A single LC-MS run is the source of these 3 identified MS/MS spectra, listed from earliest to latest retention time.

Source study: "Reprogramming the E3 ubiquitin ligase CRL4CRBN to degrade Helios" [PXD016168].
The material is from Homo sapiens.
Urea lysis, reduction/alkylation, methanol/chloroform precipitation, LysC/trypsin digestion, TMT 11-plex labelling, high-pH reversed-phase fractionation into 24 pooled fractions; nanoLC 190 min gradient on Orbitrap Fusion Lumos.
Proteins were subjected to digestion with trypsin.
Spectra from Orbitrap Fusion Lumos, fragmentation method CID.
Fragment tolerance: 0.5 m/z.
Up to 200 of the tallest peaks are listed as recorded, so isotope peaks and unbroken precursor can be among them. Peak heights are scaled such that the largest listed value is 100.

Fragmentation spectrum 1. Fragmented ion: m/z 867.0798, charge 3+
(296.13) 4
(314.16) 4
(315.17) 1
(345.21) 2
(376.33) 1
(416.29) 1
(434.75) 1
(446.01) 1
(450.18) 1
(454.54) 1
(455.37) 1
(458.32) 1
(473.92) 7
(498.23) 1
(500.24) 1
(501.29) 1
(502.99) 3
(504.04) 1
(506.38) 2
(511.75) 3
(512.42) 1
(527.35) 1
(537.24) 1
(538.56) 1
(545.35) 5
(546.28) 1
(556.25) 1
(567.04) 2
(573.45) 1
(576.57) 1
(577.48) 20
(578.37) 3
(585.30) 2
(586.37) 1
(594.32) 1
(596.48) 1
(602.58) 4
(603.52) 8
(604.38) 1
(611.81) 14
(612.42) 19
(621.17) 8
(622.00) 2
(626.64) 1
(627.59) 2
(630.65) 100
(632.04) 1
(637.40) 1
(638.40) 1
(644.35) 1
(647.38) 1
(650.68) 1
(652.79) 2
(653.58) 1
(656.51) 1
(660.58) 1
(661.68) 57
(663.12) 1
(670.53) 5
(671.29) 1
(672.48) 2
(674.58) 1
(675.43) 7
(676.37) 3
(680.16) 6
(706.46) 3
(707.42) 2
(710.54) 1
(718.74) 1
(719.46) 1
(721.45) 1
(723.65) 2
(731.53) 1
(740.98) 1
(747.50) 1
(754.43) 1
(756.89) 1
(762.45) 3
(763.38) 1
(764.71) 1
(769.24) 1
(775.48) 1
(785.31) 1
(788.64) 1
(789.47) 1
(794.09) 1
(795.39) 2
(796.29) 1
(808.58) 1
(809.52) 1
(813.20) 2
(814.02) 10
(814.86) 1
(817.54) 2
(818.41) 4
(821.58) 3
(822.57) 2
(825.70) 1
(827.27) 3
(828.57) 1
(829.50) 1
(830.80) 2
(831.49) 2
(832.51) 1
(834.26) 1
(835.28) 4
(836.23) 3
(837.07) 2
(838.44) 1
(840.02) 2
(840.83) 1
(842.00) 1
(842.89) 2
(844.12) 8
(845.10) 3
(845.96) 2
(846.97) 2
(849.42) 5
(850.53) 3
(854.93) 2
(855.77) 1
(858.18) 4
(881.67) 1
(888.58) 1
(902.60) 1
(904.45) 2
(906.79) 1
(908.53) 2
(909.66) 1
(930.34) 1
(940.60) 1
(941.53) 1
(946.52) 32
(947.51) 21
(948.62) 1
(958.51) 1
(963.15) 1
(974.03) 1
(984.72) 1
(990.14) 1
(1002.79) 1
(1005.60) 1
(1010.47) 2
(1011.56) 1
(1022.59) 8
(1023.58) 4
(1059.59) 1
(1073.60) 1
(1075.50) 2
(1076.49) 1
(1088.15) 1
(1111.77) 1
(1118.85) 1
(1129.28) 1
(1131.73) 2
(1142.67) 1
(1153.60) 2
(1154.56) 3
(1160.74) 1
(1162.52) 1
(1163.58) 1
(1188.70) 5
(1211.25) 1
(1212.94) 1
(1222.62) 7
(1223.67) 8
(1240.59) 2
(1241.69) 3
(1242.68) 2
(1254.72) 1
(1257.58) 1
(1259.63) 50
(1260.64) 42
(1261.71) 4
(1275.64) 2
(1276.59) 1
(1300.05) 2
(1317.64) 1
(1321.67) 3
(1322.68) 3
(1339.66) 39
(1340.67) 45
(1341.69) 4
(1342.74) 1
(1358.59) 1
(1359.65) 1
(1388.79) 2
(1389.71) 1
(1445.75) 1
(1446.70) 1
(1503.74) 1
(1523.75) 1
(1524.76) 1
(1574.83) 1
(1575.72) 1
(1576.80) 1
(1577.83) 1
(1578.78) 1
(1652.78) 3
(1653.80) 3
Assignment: [TMT6plex]-YLAEDSNMSVPSEPSSPQSSTR isolated at M+1
Confidence: very high, 99%
Modified residues: a TMT 6/10/11-plex tag on the N-terminus | Backbone bonds with an ion: 11 of 21
Fragment ions: {"473.92": "y9++", "506.38": "b2+", "577.48": "b3+", "611.81": "b9-H2O++", "621.17": "b9++ or y12-H2O++", "630.65": "y12++", "675.43": "y6+", "676.37": "y6+ isotope", "706.46": "b4+", "723.65": "y14++", "821.58": "b5+", "831.49": "y8-H2O+", "832.51": "y8-H2O+ isotope", "849.42": "y8+", "850.53": "y8+ isotope", "946.52": "y9+", "947.51": "y9+ isotope", "1022.59": "b7+", "1023.58": "b7+ isotope", "1153.60": "b8+", "1222.62": "b9-H2O+", "1223.67": "b9-NH3+", "1240.59": "b9+", "1259.63": "y12+", "1260.64": "y12+ isotope", "1321.67": "b10-H2O+", "1322.68": "b10-NH3+", "1339.66": "b10+", "1652.78": "b13+"}

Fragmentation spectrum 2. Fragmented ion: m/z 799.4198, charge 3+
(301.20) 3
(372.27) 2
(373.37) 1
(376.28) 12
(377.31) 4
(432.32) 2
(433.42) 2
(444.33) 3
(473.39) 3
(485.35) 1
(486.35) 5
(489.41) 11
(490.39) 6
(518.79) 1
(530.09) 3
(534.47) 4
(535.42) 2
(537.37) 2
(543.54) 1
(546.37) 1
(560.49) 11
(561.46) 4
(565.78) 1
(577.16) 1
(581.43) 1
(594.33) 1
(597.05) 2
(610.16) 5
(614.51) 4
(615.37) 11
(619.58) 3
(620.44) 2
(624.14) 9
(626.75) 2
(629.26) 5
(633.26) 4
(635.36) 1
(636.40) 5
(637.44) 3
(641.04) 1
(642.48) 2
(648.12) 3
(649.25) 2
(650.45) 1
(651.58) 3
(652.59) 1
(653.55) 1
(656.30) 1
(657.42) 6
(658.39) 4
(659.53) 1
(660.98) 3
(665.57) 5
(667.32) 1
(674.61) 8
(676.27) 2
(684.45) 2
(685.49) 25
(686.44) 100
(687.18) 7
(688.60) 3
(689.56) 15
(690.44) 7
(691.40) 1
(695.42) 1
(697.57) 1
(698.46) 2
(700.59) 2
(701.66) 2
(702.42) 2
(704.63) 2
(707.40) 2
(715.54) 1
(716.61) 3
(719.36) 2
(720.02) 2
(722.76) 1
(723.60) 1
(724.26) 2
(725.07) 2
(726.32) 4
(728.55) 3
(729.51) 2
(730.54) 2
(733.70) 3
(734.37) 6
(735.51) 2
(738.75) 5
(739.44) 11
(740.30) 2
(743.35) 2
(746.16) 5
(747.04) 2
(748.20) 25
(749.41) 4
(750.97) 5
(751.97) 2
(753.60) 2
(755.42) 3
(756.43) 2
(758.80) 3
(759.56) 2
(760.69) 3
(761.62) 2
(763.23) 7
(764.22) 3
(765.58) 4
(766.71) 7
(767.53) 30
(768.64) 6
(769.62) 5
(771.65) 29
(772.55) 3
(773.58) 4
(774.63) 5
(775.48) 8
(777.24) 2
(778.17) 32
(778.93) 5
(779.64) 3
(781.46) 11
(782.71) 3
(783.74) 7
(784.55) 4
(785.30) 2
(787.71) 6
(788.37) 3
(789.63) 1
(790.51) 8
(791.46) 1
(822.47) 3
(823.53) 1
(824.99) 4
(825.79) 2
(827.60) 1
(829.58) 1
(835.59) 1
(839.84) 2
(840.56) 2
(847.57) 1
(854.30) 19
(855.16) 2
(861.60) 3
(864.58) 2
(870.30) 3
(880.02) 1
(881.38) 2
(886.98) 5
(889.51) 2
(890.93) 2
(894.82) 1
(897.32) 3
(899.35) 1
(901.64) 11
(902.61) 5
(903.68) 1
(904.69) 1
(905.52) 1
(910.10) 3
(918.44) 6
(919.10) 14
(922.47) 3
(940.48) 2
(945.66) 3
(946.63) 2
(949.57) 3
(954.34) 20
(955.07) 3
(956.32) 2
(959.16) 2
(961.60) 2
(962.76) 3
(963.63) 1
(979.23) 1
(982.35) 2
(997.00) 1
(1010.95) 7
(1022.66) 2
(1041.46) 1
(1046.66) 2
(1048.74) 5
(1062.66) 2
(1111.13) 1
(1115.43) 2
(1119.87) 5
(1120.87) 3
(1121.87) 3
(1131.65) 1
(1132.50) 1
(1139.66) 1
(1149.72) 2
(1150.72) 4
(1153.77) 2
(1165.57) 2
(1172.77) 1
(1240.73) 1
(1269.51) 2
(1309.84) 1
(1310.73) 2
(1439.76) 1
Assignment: [TMT6plex]-M[Oxidation]IEENSHC[Carbamidomethyl]TFVIEALK[TMT6plex] isolated at M+1
Confidence: very high, 98%
Modified residues: a TMT 6/10/11-plex tag on the N-terminus, oxidation on M1, carbamidomethylation on C8 and a TMT 6/10/11-plex tag on K16 | Backbone bonds with an ion: 9 of 15
Fragment ions: {"376.28": "y1+", "489.41": "y2+", "560.49": "y3+", "561.46": "y3+ isotope", "624.14": "b8++", "689.56": "y4+", "690.44": "y4+ isotope", "748.20": "b10++", "767.53": "y11++", "854.30": "b12++", "901.64": "y6+", "902.61": "y6+ isotope", "918.44": "b13++", "949.57": "b6+", "954.34": "b14++", "1048.74": "y7+", "1149.72": "y8+"}

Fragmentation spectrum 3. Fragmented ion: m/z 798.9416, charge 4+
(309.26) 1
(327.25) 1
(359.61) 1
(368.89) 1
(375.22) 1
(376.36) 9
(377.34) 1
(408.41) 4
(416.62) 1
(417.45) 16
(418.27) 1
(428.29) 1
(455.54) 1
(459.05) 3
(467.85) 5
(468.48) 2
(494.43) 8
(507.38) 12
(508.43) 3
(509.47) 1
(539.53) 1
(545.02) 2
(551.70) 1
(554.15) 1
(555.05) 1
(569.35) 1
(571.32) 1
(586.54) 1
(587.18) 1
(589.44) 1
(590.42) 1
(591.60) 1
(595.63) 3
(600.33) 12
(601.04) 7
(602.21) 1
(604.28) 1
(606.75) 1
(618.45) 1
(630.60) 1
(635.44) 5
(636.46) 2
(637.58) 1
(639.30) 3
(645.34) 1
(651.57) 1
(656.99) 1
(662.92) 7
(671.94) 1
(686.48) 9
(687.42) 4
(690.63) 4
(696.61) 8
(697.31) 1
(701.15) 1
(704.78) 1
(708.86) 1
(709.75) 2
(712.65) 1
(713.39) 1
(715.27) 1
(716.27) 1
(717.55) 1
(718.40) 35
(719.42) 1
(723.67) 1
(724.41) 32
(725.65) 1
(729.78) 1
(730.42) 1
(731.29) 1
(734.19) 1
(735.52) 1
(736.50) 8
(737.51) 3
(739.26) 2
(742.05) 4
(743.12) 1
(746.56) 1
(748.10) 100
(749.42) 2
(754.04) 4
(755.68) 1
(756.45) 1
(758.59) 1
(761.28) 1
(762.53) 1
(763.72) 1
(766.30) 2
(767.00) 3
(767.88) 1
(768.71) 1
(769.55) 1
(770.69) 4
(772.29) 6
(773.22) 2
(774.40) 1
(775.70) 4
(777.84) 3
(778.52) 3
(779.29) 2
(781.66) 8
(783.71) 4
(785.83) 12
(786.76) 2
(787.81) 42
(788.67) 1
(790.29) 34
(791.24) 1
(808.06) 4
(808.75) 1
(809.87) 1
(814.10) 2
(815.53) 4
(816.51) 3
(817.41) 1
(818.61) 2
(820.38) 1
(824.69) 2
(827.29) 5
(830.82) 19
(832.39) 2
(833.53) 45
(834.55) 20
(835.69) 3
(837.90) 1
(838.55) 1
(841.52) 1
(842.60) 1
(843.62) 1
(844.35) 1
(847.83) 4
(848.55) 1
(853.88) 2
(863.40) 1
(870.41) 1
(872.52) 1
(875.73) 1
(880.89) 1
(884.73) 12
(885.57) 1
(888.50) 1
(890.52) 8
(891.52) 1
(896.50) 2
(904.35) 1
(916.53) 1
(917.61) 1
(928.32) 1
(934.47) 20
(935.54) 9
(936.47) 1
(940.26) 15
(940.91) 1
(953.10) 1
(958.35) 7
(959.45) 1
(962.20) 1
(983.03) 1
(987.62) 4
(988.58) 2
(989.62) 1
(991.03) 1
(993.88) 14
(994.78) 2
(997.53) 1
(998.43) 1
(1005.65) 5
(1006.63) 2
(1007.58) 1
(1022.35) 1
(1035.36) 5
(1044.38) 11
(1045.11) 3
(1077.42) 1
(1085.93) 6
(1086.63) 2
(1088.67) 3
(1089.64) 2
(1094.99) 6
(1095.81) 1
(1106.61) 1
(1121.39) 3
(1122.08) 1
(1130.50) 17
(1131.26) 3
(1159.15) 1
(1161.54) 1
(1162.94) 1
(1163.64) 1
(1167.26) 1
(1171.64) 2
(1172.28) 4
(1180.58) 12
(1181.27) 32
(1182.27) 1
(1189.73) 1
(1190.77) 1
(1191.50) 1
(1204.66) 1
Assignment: [TMT6plex]-DLLN[Deamidated]GVK[TMT6plex]PQDIDFATTATPTQMK[TMT6plex]
Confidence: high, 90%
Modified residues: a TMT 6/10/11-plex tag on the N-terminus, deamidation on N4, a TMT 6/10/11-plex tag on K7 and a TMT 6/10/11-plex tag on K23 | Precursor mass error: +0.5 ppm | Backbone bonds with an ion: 12 of 22
Fragment ions: {"376.36": "y1+", "377.34": "y1+ isotope", "417.45": "y5++", "507.38": "y2+", "508.43": "y2+ isotope", "600.33": "b7++", "635.44": "y3+", "636.46": "y3+ isotope", "686.48": "b4+", "687.42": "b4+ isotope", "736.50": "y4+", "737.51": "y4+ isotope", "815.53": "y5-H2O+", "833.53": "y5+", "834.55": "y5+ isotope", "884.73": "b12++", "934.47": "y6+", "935.54": "y6+ isotope", "940.26": "y15-H2O++", "987.62": "y7-H2O+", "993.88": "b14++", "1005.65": "y7+", "1006.63": "y7+ isotope", "1044.38": "b15++", "1088.67": "y8-H2O+", "1089.64": "y8-H2O+ isotope", "1130.50": "b17++", "1180.58": "b18++"}